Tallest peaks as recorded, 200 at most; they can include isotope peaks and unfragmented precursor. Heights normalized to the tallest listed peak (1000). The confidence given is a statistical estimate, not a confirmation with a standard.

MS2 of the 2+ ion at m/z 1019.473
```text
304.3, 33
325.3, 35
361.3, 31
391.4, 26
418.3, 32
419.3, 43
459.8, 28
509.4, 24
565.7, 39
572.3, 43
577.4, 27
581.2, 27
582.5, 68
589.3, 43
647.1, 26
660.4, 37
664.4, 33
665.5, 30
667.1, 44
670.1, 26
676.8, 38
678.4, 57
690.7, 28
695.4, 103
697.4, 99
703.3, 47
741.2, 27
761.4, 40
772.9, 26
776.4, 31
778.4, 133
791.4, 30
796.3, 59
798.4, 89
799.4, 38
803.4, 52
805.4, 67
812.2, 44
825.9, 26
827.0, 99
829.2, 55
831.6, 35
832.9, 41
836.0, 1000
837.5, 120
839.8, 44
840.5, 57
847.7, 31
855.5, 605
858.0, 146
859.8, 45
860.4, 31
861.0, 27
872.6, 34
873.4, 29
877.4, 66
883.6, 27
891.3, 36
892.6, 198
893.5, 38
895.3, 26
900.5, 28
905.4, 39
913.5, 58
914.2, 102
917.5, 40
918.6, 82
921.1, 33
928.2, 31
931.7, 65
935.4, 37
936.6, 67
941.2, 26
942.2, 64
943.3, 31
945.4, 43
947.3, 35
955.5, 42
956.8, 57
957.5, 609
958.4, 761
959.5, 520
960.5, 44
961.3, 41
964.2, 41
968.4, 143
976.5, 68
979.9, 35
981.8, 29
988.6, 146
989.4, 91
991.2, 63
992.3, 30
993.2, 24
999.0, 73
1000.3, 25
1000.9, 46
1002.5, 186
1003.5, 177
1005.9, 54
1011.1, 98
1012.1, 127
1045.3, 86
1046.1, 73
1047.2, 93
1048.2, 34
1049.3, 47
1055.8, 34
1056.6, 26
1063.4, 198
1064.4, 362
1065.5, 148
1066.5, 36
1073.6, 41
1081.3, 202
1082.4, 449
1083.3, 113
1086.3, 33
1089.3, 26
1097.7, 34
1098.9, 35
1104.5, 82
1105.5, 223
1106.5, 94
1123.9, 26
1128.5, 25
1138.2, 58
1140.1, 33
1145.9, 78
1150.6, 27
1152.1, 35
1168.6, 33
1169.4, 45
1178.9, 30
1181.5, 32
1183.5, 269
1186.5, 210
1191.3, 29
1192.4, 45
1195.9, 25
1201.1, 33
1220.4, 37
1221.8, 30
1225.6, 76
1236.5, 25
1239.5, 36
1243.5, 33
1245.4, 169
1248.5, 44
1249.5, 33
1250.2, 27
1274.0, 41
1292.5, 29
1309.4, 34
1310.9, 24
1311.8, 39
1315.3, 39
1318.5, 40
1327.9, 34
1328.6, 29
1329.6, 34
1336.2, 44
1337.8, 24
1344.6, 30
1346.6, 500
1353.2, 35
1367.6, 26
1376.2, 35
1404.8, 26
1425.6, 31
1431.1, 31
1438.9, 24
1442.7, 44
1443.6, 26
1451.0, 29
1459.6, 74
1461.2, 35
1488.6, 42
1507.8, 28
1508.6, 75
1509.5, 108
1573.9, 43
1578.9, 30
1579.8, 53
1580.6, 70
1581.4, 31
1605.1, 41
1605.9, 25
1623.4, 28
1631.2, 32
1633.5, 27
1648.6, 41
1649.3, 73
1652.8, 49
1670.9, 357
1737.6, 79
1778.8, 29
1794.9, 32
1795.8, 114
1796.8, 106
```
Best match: NVFVAGDSGSFPGPEWM[+15.9949]PK, probability 0.90
Calculated mass: 2036.9302 Da
Backbone bonds with an ion: 8 of 18
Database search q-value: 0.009
Neutral mass: 2036.931 Da
Fragment annotation:
577.4 y4
703.3 b7
803.4 y6
860.4 y7
957.5 y8
1063.4 b11-H2O
1064.4 b11-NH3
1065.5 b11-NH3 iso1
1081.3 b11
1104.5 y9
1248.5 y11
1249.5 y11 iso1
1794.9 b17

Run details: Species in the dataset: Bathymodiolus thermophilus and Bathymodiolus azoricus. The sample: material: gill tissue. Digestion enzyme: trypsin. Expect fragment mass errors of up to 0.5 m/z.